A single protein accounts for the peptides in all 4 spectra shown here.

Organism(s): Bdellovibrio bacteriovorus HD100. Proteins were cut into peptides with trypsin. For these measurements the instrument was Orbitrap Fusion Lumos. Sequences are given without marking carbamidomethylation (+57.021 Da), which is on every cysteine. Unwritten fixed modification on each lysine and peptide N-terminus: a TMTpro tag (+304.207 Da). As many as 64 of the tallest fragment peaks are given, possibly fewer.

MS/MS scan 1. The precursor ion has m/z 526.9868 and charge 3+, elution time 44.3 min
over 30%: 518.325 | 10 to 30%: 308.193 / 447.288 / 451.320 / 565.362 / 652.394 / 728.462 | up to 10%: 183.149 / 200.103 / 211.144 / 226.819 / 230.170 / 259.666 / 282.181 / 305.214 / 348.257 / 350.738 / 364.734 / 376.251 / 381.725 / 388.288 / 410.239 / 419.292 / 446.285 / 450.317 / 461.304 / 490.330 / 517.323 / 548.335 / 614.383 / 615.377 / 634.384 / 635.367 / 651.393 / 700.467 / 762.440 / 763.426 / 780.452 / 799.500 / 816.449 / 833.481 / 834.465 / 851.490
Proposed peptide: AAAPIAQSNK
ID confidence: 0.99
Fragment annotation:
  183.149 int(PI-CO)
  200.103 int(AQ)
  211.144 int(PI)
  282.181 int(API)
  305.214 tag ion
  348.257 a1
  376.251 b1
  381.725 y4-H2O 2+
  410.239 int(PIAQ)
  419.292 a2
  447.288 b2
  451.320 y1
  490.330 a3
  518.325 b3
  548.335 y2-NH3
  565.362 y2
  615.377 b4
  634.384 y3-H2O
  635.367 y3-NH3
  652.394 y3
  700.467 a5
  728.462 b5
  762.440 y4-H2O
  763.426 y4-NH3
  780.452 y4
  799.500 b6
  833.481 y5-H2O
  834.465 y5-NH3
  851.490 y5

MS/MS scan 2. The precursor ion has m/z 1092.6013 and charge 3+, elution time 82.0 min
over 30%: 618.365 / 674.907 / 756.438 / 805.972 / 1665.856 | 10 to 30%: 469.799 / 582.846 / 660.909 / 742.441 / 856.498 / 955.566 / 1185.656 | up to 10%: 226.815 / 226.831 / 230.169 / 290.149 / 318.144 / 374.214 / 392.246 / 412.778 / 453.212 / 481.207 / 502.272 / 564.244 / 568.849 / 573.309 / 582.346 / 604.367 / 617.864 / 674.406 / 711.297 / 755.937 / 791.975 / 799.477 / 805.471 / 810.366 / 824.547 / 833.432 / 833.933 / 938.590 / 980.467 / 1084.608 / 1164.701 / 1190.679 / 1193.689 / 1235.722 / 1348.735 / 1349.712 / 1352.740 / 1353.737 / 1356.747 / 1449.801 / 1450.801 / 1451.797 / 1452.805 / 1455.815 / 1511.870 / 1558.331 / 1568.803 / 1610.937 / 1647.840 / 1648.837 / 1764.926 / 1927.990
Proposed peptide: SKNPEAIYVPGYYTEVGLIAQQAR
ID confidence: 0.99
Fragment annotation:
  318.144 int(PGY)
  374.214 y3
  392.246 b1
  412.778 b2 2+
  469.799 b3 2+
  481.207 int(PGYY)
  502.272 y4
  573.309 y5
  582.846 b5 2+
  618.365 b6 2+
  674.907 b7 2+
  711.297 int(PGYYTE)
  756.438 b8 2+
  799.477 y7
  805.972 b9 2+
  824.547 b2
  833.432 y15 2+
  833.933 y15 2+ isotope
  856.498 y8
  938.590 b3
  955.566 y9
  1084.608 y10
  1185.656 y11
  1235.722 b6
  1451.797 b21 2+
  1511.870 b8
  1568.803 y14
  1610.937 b9
  1647.840 y15-H2O
  1648.837 y15-NH3
  1665.856 y15
  1764.926 y16
  1927.990 y17

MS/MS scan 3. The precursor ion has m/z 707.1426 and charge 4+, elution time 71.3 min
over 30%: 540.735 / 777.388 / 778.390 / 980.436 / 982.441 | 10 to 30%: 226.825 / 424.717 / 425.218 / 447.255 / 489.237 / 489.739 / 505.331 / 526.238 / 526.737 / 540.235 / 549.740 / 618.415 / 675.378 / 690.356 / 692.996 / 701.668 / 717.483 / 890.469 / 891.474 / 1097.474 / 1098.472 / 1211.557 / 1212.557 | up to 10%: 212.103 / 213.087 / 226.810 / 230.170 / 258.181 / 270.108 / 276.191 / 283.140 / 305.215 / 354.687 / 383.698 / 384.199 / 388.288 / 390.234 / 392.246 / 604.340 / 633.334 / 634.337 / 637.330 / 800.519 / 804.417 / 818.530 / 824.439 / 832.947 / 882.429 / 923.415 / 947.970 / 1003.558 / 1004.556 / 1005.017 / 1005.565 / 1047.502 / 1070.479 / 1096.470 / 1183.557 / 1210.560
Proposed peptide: ISLVTLDDQGKNEEAASAVTR
ID confidence: 0.99
Fragment annotation:
  305.215 tag ion
  505.331 b2
  604.340 y6
  618.415 b3
  675.378 y7
  717.483 b4
  800.519 b5-H2O
  804.417 y8
  818.530 b5
  824.439 y13-NH3 2+
  832.947 y13 2+
  890.469 y14 2+
  947.970 y15 2+
  1047.502 y10

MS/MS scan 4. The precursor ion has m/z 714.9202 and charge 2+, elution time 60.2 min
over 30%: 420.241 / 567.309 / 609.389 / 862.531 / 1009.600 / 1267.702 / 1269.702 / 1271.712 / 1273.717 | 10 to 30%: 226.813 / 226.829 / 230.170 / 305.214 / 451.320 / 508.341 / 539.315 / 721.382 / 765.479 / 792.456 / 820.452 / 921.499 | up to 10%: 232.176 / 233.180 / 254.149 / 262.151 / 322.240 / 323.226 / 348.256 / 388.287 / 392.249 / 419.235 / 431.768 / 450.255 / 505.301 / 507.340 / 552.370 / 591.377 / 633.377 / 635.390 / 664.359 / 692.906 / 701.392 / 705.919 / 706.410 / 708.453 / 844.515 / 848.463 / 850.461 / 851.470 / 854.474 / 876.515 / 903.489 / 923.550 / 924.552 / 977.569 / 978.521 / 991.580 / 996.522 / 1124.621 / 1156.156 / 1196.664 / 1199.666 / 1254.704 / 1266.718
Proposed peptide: DFPGVTGK
ID confidence: 0.99
Fragment annotation:
  254.149 int(PGV)
  305.214 tag ion
  392.249 a1
  420.241 b1
  431.768 y6 2+
  451.320 y1
  505.301 y7 2+
  508.341 y2
  539.315 a2
  567.309 b2
  591.377 y3-H2O
  609.389 y3
  664.359 b3
  705.919 p-H2O 2+
  706.410 p-NH3 2+
  708.453 y4
  721.382 b4
  765.479 y5
  792.456 a5
  820.452 b5
  844.515 y6-H2O
  862.531 y6
  903.489 b6-H2O
  921.499 b6
  978.521 b7
  991.580 y7-H2O
  1009.600 y7

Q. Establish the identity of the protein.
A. Branched-chain amino acid ABC transporter, amino acid-binding protein (Bd3385, Q6MHZ9).

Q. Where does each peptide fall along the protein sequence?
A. ISLVTLDDQGKNEEAASAVTR (66-86), AAAPIAQSNK (107-116), SKNPEAIYVPGYYTEVGLIAQQAR (214-237), DFPGVTGK (335-342).

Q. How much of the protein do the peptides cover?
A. 17% coverage, from 63 of 373 residues.